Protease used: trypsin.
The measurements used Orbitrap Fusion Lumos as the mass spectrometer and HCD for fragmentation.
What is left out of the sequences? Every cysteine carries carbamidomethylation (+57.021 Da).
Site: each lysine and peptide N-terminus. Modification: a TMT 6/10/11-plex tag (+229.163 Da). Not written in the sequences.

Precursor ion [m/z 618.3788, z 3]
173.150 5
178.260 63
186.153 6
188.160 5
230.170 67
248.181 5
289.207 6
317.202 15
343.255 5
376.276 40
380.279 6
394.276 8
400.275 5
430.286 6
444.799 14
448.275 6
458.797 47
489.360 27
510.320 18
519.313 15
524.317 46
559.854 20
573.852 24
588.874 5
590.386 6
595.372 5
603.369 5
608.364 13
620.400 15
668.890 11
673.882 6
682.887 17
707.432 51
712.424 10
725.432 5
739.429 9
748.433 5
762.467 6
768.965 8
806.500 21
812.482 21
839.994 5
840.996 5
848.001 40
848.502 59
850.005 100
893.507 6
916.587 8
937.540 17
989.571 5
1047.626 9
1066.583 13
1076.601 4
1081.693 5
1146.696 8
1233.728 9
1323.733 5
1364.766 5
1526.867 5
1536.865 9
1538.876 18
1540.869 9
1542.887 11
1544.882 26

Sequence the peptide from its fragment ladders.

Precursor (3+) at m/z 618.3788: neutral mass 1852.115 Da.

Stepping through the y ions from the C-terminus, beginning from water plus a proton (19.018):
y1 376.276: +357.258 = K(+229.16)
y2 489.360: +113.084 = L/I
y3 620.400: +131.040 = M
y4 707.432: +87.032 = S
y5 806.500: +99.068 = V
y6 937.540: +131.040 = M
y7 1066.583: +129.043 = E
Delta (MH+ - last y): 786.54 = a gap that this step does not resolve

b series, N-terminal end first, starting from the mass of a proton (1.007):
b1 317.202: +316.195 = S with the terminal +229.16
b2 430.286: +113.084 = L/I
b4 916.587: +486.301 = a gap that could be E + K(+229.16)
b5 1047.626: +131.039 = M
b6 1146.696: +99.070 = V
b7 1233.728: +87.032 = S
b8 1364.766: +131.038 = M
MH+ less water exceeds the last b ion by 470.35, corresponding to a gap that could be K(+229.16) + L/I

The complement of y 1066.583 lies 357.26 from b 430.286: K(+229.16)

SLKEMVSMLK, calculated mass 1852.113 Da, is the peptide that was matched. Note that the steps do not separate L from I.

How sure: very high, 99%
Explained peaks:
230.170  whole tag
289.207  a1
317.202  b1
376.276  y1
394.276  b3++
430.286  b2
458.797  b4++
489.360  y2
524.317  b5++
573.852  b6++
603.369  y3-NH3
608.364  b7-H2O++
620.400  y3
673.882  b8-H2O++
682.887  b8++
707.432  y4
712.424  y8++
739.429  b9++
768.965  y9++
806.500  y5
916.587  b4
937.540  y6
1047.626  b5
1066.583  y7
1146.696  b6
1233.728  b7
1364.766  b8